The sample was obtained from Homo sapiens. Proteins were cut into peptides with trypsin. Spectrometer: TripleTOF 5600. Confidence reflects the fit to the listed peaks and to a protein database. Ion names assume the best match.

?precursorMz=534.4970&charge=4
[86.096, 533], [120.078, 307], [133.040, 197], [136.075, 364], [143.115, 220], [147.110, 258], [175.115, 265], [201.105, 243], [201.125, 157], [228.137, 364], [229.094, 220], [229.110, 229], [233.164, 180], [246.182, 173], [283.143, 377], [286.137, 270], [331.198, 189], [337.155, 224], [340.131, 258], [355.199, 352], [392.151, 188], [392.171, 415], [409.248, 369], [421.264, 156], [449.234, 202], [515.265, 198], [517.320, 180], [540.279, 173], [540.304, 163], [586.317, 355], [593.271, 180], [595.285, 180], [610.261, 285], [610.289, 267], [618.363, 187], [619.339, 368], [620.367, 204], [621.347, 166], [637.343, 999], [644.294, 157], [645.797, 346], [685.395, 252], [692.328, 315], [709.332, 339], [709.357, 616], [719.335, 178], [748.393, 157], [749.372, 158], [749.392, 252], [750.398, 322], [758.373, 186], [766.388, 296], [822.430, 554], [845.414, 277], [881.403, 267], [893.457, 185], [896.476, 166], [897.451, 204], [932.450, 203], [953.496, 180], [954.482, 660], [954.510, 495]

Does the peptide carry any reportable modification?
Affirmative: carbamidomethylation on C5 and carbamidomethylation on C11.

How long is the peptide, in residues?
The peptide has 18 residues.

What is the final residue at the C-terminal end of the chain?
Lysine, K.

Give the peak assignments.
147.11 y_1, 246.18 y_2, 409.25 y_3, 540.28 y_4, 637.34 y_5, 766.39 y_6, 881.40 y_7, 337.16 b_3, 709.36 b_6, 822.43 b_7, 893.46 b_8, 692.33 b_6-NH3, 86.10 immonium L/I, 136.08 immonium Y

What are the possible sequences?
QAHLC(cam)VLASNC(cam)DEPMYVK
Probability: 99%
Runners-up: none

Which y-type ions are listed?
y1, y2, y3, y4, y5, y6 and y7.